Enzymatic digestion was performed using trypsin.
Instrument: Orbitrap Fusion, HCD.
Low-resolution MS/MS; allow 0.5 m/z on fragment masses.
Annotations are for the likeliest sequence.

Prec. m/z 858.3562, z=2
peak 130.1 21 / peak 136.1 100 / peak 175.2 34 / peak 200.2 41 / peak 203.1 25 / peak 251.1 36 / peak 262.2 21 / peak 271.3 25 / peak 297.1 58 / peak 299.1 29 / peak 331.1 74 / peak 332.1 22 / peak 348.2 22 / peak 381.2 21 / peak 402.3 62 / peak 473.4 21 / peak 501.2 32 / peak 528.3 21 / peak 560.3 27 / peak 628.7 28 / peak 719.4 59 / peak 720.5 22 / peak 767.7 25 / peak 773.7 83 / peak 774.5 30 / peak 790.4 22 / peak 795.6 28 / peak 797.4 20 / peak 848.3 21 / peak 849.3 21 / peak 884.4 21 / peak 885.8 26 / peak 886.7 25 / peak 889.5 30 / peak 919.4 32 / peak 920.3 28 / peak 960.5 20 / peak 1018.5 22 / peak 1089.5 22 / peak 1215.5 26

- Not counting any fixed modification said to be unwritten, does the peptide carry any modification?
  Modifications to report: none.

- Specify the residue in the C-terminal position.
  D = aspartate.

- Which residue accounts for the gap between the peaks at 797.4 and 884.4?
  For a gap of 87.0, the match is serine (S), with residue mass 87.0.

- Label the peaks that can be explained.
  297.1: y2+, 797.4: y6+, 884.4: y7+, 1215.5: y10+, 203.1: b2+, 331.1: b3+, 402.3: b4+, 501.2: b5+, 919.4: b9+, 175.2: a2+, 849.3: prec-H2O++, 136.1: imm. Y

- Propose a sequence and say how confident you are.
  MAQAVAEMSHYAEYD (confident)

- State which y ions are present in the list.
  y2, y6, y7 and y10.

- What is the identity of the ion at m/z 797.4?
  For m/z 797.4, the assignment is y6+: the last 6 residues (HYAEYD), charge 1+.